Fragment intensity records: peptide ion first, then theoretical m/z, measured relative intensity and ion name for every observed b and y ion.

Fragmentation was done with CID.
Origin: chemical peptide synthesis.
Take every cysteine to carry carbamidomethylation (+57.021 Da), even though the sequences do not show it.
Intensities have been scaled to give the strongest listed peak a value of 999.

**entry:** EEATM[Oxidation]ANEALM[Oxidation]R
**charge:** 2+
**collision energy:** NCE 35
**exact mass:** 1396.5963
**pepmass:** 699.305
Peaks
259.092:54 b2
322.154:348 y2
330.130:33 b3
431.177:43 b4
435.238:445 y3
484.220:152 y8++
506.276:825 y4
534.744:402 y9++
570.263:478 y10++
578.213:65 b5
635.318:478 y5
649.250:152 b6
749.361:727 y6
763.293:43 b7
820.398:999 y7
892.335:76 b8
963.372:87 b9
967.434:521 y8
1068.481:250 y9
1076.456:76 b10
1139.518:130 y10
1223.492:65 b11
//

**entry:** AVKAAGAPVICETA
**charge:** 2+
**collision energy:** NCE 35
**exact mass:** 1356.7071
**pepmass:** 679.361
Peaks
299.208:10 b3
320.145:10 y3
370.245:40 b4
441.282:150 b5
480.176:220 y4
498.303:90 b6
519.792:30 b11++
569.341:779 b7
584.313:70 b12++
593.260:130 y5
594.308:120 y12++
634.837:480 b13++
643.842:70 y13++
666.393:10 b8
692.328:10 y6
765.462:190 b9
789.381:999 y7
860.418:80 y8
878.546:460 b10
917.440:210 y9
988.477:50 y10
1038.576:100 b11
1059.514:140 y11
1167.619:90 b12
1187.609:40 y12
//

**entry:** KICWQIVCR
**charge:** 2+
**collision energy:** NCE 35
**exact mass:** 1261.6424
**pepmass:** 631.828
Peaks
242.186:40 b2
274.155:30 y4++
335.150:120 y2
402.217:40 b3
434.218:230 y3
511.239:80 y7++
547.302:270 y4
567.781:40 y8++
588.296:70 b4
675.361:330 y5
716.355:40 b5
829.439:70 b6
861.440:509 y6
928.507:90 b7
1021.471:999 y7
1088.538:50 b8
1134.555:400 y8
//

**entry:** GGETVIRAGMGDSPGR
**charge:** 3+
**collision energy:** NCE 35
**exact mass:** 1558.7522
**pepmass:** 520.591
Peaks
175.119:10 y1
244.093:50 b3
294.640:10 y6++
329.193:50 y3
345.140:50 b4
357.201:30 b7++
360.161:60 y7++
388.671:30 y8++
392.719:20 b8++
416.225:120 y4
421.230:70 b9++
424.190:30 y9++
444.209:330 b5
486.750:300 b10++
502.241:480 y10++
531.252:80 y5
557.293:50 b6
558.783:999 y11++
572.774:80 b12++
588.274:290 y6
608.317:240 y12++
616.290:40 b13++
658.841:320 y13++
713.394:30 b7
719.314:60 y7
723.362:30 y14++
776.336:30 y8
784.431:20 b8
841.453:60 b9
847.373:30 y9
972.493:10 b10
//

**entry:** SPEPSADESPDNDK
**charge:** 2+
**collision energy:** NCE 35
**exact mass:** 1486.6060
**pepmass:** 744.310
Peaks
262.140:10 y2
314.135:160 b3
376.183:50 y3
491.210:20 y4
498.219:10 b5
569.257:40 b6
588.262:739 y5
652.268:80 y12++
675.294:220 y6
684.284:100 b7
700.794:70 y13++
804.337:150 y7
813.326:60 b8
900.358:100 b9
919.364:200 y8
990.401:80 y9
1077.433:80 y10
1112.438:80 b11
1174.486:999 y11
1226.481:20 b12
1303.528:80 y12
1341.508:40 b13
//

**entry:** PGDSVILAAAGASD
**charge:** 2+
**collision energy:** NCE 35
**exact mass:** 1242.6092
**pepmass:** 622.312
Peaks
221.077:170 y2
270.108:50 b3
292.114:100 y3
349.135:100 y4
357.140:20 b4
420.173:280 y5
456.209:100 b5
491.210:869 y6
562.247:300 y7
569.293:340 b6
675.331:270 y8
682.377:360 b7
753.414:999 b8
788.415:100 y9
824.451:519 b9
887.483:30 y10
895.488:220 b10
952.510:40 b11
974.515:40 y11
1023.547:160 b12
1110.579:20 b13
//

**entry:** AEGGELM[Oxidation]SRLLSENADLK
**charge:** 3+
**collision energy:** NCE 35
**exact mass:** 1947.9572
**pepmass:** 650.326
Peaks
201.087:50 b2
258.108:20 b3
260.197:50 y2
315.130:10 b4
375.224:20 y3
388.693:10 y7++
444.173:30 b5
445.235:10 y8++
446.261:40 y4
474.216:40 b9++
501.777:10 y9++
530.758:90 b10++
557.257:50 b6
560.304:30 y5
579.828:30 y10++
587.300:120 b11++
623.344:90 y11++
630.816:90 b12++
689.346:30 y6
696.861:30 y12++
704.292:20 b7
753.403:120 y13++
776.378:180 y7
787.878:30 b15++
817.925:30 y14++
845.391:90 b16++
846.435:110 y15++
874.946:999 y16++
889.463:80 y8
901.933:20 b17++
939.467:10 y17++
1002.547:20 y9
1060.509:10 b10
//